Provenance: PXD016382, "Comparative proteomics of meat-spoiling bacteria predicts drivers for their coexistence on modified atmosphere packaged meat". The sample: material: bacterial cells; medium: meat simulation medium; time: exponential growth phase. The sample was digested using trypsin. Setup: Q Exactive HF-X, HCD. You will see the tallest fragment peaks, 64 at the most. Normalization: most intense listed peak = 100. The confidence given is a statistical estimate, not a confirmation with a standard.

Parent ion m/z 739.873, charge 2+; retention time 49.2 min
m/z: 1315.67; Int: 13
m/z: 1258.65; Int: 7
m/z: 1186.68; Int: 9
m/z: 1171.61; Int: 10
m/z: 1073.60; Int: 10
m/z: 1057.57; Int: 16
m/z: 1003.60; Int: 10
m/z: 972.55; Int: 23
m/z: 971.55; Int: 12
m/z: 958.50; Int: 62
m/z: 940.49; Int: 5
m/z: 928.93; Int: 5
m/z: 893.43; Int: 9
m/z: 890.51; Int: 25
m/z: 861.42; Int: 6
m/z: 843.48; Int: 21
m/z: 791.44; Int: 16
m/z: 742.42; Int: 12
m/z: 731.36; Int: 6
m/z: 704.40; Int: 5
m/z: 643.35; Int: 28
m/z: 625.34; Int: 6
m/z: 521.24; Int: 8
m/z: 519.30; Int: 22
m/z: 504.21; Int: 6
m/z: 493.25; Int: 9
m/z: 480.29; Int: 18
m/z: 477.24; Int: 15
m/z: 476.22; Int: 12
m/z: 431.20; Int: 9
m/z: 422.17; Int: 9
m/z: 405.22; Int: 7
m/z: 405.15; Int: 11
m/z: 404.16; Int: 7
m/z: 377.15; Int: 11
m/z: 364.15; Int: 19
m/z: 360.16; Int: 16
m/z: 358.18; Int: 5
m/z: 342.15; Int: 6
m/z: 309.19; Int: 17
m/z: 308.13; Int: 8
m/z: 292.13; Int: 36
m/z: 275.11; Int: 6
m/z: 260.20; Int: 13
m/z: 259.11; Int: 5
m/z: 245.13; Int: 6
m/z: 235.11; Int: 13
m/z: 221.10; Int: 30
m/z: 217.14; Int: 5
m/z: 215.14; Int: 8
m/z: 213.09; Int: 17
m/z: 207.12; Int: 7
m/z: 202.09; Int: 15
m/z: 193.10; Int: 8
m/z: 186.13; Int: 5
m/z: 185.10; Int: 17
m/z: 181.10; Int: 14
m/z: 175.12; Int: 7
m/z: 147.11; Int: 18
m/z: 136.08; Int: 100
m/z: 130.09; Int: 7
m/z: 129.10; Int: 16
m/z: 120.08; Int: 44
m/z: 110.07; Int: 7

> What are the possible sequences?
  YGSNVDTVYGYLK: 99%

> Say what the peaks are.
{"129.10": "y1-H2O", "130.09": "y1-NH3", "136.08": "imm(Y)", "147.11": "y1", "193.10": "a2", "202.09": "internal-SN", "221.10": "b2", "259.11": "internal-GSN", "260.20": "y2", "308.13": "b3", "358.18": "internal-GSNV", "404.16": "b4-H2O", "405.15": "b4-NH3", "422.17": "b4", "480.29": "y4", "493.25": "a5", "504.21": "b5-NH3", "521.24": "b5", "643.35": "y5", "731.36": "parent-NH3 2+", "742.42": "y6", "843.48": "y7", "940.49": "y8-H2O", "958.50": "y8", "1057.57": "y9", "1171.61": "y10", "1258.65": "y11", "1315.67": "y12"}
Probable co-eluting peptide: YAELIVSTGVNVSK [z=2] - b2 235.11, b3 364.15, b4 477.24, y7 704.40, y8 791.44, y9 890.51, y10 1003.60